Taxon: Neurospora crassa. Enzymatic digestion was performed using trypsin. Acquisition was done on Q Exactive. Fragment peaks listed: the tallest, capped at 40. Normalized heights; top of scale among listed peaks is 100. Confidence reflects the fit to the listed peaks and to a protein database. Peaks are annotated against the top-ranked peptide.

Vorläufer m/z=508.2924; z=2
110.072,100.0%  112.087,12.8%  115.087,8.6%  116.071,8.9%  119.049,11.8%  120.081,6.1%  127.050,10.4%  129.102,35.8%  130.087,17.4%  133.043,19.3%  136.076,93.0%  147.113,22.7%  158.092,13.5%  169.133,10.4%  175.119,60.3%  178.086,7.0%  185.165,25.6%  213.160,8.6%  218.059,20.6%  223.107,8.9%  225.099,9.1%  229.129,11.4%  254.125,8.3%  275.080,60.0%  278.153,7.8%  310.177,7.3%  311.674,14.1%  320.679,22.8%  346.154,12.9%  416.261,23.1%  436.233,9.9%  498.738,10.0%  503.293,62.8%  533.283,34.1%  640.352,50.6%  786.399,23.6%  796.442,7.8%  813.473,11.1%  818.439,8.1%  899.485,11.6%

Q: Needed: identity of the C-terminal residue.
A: Arginine, R.

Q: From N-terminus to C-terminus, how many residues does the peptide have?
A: Peptide length = 9 residues.

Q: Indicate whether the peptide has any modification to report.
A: No modification to report.

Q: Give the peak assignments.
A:
mz,ion
175.12,y1
436.23,y4
533.28,y5
213.16,b2
158.09,y1-NH3
786.40,y7-NH3
899.49,y8-NH3
310.18,b3-NH3
185.17,a2
112.09,imm. R-NH3
120.08,imm. F

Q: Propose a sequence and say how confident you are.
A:
- VLNRPGGFR, firm